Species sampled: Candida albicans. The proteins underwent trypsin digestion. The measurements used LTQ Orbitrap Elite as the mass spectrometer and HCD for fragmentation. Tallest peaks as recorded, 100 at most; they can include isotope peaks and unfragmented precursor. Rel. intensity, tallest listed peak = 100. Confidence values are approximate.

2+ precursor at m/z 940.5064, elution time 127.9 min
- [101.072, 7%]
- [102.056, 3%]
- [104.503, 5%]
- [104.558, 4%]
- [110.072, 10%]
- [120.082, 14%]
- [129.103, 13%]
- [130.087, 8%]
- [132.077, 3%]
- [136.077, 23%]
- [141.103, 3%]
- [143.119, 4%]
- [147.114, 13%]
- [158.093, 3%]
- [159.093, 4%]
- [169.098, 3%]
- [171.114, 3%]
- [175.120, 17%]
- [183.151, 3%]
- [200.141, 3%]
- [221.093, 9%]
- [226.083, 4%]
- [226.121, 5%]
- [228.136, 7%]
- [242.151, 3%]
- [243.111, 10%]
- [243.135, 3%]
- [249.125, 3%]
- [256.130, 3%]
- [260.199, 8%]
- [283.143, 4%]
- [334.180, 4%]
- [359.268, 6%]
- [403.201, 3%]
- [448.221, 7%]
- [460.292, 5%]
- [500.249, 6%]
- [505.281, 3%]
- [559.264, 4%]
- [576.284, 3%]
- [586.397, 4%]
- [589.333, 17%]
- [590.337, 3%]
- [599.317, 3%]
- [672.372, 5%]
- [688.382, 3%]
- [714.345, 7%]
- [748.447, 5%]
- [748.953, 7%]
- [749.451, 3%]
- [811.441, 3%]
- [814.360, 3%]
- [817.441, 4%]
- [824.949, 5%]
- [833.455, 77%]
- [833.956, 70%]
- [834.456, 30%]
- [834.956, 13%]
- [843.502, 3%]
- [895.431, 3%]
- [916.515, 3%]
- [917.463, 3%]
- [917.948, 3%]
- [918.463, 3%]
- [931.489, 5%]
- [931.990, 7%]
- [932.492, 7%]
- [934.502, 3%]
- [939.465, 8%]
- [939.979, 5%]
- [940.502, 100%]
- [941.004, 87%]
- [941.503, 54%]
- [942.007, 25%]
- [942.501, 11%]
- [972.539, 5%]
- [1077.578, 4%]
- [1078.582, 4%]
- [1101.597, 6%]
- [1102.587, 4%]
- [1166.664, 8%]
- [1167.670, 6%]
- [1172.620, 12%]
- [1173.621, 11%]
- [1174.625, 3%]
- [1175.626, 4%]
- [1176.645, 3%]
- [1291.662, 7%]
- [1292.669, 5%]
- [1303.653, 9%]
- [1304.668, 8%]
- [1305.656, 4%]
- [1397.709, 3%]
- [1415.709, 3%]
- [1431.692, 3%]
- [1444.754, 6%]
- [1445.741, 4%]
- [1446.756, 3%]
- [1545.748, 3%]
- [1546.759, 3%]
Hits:
- VDLRDDLHVLDELTAR (confidence 99%)
PTMs: none
Molecular formula: C80H134N24O28
Monoisotopic mass: 1878.9799 Da
Bond coverage: 9 of 15
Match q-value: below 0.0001
Protein match: Rho family GTPase (RAC1, A0A1D8PDV5)
Position in protein: 118-133
Explained peaks: 102.06 imm E, 110.07 imm H, 158.09 y(1)-NH3, 175.12 y(1), 460.29 y(4), 500.25 internal DLRD, 589.33 y(5), 590.34 y(5) 13C, 599.32 b(5), 714.35 b(6), 817.44 y(7), 824.95 y(14)-NH3^2+, 833.46 y(14)^2+, 833.96 y(14)^2+ 13C, 834.46 y(14)^2+ 13C2, 834.96 y(14)^2+ 13C3, 916.52 y(8), 931.49 prec-H2O^2+, 931.99 prec-NH3^2+, 932.49 prec-NH3^2+ 13C, 940.50 prec^2+, 941.00 prec^2+ 13C, 941.50 prec^2+ 13C2, 942.01 prec^2+ 13C3, 1166.66 y(10), 1167.67 y(10) 13C, 1176.65 b(10), 1291.66 b(11), 1292.67 b(11) 13C